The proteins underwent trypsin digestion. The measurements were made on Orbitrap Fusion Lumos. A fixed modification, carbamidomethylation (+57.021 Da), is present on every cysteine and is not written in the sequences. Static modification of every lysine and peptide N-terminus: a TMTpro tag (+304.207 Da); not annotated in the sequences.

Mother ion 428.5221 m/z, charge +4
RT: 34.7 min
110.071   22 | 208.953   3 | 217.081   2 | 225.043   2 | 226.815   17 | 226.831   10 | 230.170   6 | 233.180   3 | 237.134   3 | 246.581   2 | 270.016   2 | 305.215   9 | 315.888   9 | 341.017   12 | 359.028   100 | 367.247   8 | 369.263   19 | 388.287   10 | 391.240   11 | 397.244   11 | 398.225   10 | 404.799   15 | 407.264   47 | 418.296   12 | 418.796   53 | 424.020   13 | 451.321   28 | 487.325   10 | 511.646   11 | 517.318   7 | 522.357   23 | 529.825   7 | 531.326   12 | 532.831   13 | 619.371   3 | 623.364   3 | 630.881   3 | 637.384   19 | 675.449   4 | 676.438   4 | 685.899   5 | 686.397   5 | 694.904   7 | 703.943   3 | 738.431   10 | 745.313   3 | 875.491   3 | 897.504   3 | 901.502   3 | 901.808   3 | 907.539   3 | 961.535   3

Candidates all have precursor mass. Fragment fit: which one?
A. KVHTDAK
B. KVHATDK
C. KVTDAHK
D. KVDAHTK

Answer A: KVHTDAK. Matches among the b and y ions: 10 for A, 7 for B, 5 for C and 5 for D.

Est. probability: 99%
Peak annotations:
Imm-H: 110.07
tag ion: 305.22
b1++: 369.26
b5+++: 397.24
b2++: 418.80
p-H2O++++: 424.02
y1: 451.32
b3++: 487.33
y2: 522.36
y3-H2O: 619.37
b6++: 630.88
y3: 637.38
y4: 738.43
y5: 875.49